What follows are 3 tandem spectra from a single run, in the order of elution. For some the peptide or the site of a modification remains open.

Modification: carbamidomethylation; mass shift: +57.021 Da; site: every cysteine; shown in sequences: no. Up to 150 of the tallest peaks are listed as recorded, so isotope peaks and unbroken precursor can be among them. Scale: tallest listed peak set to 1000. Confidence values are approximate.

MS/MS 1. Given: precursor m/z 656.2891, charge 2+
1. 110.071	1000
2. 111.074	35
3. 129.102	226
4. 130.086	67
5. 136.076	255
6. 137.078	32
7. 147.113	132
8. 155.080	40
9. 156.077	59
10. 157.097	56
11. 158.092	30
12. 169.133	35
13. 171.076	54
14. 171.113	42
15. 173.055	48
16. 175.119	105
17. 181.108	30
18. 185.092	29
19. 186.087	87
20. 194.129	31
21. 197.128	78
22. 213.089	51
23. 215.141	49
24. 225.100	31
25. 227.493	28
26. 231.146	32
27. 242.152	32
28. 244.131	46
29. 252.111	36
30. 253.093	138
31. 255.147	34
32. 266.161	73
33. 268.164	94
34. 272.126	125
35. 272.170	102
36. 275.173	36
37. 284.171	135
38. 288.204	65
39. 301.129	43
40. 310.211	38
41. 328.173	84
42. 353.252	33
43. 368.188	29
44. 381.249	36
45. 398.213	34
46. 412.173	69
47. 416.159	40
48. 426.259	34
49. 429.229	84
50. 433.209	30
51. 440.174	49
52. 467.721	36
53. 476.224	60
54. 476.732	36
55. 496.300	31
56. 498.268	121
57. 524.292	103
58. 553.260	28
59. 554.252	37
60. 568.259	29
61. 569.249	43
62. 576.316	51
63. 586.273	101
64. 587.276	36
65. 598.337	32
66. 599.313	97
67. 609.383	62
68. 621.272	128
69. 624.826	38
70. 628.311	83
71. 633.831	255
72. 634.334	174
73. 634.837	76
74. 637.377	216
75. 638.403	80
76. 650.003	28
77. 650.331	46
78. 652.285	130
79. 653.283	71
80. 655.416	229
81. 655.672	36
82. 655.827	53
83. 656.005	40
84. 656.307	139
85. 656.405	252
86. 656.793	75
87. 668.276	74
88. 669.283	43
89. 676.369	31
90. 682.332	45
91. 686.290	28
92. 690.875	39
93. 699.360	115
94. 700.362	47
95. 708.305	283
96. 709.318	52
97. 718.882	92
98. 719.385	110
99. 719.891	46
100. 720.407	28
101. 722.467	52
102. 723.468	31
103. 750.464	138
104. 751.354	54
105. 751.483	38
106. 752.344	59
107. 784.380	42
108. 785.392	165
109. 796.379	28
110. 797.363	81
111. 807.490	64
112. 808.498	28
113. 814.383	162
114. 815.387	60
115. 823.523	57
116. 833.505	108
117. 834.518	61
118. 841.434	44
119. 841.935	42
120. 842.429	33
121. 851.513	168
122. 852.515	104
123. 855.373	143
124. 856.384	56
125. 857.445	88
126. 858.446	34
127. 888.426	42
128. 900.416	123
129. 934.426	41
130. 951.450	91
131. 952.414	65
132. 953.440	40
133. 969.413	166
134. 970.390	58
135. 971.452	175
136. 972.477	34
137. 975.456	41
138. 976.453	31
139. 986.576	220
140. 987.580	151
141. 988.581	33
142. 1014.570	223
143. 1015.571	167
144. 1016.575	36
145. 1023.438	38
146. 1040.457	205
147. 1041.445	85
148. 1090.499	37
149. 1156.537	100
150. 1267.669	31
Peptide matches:
#1 DGVANFSGMNGSR: fairly confident
Modifications: none | From protein: LOC511106 protein (LOC511106, A8E4Q3) | Taxon: Bos taurus | Order taken from the database: D1-G2, G8-M9, N10-S12
Ions assigned: y1 175.119; y4 433.209; y6 621.272; y7 708.305; y8 855.373; y9 969.413; y10 1040.457; b2 173.055; b3 272.126; y1-NH3 158.092; y10-NH3 1023.438; b5-NH3 440.174; a3 244.131; y8 iso1 856.384

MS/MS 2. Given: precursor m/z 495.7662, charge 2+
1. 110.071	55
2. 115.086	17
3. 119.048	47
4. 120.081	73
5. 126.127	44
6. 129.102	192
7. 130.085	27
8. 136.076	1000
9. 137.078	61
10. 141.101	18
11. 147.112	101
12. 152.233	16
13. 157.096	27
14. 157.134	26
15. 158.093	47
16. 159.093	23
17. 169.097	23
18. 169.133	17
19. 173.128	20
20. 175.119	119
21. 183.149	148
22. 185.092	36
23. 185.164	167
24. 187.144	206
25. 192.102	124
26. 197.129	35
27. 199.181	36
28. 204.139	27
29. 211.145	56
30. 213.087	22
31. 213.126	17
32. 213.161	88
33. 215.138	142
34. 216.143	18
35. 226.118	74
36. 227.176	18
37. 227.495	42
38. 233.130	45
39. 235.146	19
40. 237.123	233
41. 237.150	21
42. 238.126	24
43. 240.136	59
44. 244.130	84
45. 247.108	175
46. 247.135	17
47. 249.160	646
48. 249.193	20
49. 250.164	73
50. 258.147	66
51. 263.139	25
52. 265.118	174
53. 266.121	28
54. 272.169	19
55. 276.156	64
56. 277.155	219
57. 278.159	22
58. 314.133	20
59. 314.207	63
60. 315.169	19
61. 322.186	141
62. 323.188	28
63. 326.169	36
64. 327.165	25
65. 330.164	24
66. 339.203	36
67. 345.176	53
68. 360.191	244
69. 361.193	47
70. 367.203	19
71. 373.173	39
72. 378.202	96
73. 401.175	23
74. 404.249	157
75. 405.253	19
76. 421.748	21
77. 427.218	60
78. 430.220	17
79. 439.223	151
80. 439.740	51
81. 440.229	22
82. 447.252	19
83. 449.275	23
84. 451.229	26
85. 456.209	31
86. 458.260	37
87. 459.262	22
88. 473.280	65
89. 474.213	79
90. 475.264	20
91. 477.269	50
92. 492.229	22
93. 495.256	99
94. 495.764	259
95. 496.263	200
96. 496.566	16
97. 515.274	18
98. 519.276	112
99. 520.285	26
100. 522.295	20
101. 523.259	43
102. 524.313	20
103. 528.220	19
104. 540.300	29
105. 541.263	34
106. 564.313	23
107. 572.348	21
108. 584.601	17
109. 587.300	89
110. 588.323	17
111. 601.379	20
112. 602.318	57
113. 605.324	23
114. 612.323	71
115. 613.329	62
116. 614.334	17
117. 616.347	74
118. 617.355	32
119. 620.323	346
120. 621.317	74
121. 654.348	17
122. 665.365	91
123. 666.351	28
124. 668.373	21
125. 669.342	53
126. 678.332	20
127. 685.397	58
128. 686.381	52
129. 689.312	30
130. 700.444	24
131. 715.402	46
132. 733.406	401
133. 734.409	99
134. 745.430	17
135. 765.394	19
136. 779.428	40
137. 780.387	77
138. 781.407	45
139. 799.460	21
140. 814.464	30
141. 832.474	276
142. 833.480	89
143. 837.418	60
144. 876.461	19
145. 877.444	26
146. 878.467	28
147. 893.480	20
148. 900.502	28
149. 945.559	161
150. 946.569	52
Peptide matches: not identified

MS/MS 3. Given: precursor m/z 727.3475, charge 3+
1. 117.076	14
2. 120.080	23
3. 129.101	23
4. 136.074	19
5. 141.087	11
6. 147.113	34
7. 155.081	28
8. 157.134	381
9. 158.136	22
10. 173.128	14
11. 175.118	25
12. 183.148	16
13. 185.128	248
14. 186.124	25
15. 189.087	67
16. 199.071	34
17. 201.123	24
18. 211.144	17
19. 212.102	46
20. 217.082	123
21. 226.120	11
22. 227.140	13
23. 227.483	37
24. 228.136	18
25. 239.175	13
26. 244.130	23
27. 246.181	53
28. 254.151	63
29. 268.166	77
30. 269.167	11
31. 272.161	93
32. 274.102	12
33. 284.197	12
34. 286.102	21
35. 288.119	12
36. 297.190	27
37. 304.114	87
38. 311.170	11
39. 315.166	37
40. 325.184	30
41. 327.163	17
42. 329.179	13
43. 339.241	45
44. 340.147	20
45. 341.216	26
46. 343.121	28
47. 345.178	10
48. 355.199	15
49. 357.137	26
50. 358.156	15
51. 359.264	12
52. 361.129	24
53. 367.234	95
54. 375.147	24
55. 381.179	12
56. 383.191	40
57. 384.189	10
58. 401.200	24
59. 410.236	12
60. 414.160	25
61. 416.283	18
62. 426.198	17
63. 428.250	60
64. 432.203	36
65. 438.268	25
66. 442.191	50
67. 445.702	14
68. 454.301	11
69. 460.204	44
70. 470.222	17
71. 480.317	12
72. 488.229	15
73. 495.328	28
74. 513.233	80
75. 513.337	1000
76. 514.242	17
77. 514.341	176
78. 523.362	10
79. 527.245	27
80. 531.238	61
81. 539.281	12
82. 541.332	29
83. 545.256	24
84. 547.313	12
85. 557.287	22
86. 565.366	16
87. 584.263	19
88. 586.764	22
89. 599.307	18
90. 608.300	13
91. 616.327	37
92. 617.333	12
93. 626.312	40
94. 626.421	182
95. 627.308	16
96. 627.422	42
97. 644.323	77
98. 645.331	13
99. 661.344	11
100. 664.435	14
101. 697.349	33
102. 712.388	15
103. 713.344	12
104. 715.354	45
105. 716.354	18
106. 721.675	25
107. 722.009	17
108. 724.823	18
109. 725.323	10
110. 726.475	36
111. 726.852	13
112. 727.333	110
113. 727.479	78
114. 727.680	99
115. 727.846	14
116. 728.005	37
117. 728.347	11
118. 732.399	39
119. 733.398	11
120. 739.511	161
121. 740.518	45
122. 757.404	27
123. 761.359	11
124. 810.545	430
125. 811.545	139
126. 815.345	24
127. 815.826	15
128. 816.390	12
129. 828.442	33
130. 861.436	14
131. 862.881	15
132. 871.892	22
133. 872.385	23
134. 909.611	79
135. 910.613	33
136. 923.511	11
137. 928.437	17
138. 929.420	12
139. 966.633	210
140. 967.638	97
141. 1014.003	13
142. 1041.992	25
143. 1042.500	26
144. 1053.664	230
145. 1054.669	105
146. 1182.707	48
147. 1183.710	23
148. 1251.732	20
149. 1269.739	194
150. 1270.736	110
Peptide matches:
#1 PGGLLLGDEAPNFEANTTIGR, carrying a calcium ion in place of two protons (+37.947 Da) at an undetermined site: tentative
Ions assigned: y1 175.118; y5 547.313; y7 732.399; y8 861.436; y15^2 815.345; y16^2 871.892; y17^2 928.437; y20^2 1041.992; b2 155.081; b3 212.102; b4 325.184; b5 438.268; b8 761.359; y6-NH3 644.323; y16-H2O^2 862.881; a4 297.190; parent-NH3^3 721.675; imm(F) 120.080; y6-NH3 iso1 645.331; parent-NH3^3 iso1 722.009; y7 iso1 733.398; y20^2 iso1 1042.500

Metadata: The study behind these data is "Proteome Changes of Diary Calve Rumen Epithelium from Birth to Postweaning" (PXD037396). This one is from Bos taurus. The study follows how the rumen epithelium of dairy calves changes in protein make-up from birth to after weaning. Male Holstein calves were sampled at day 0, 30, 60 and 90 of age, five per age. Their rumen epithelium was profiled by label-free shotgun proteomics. Sample details: strain: Holstein; material: rumen epithelium. Proteins were digested with trypsin. Spectra were recorded on Q Exactive HF using HCD fragmentation.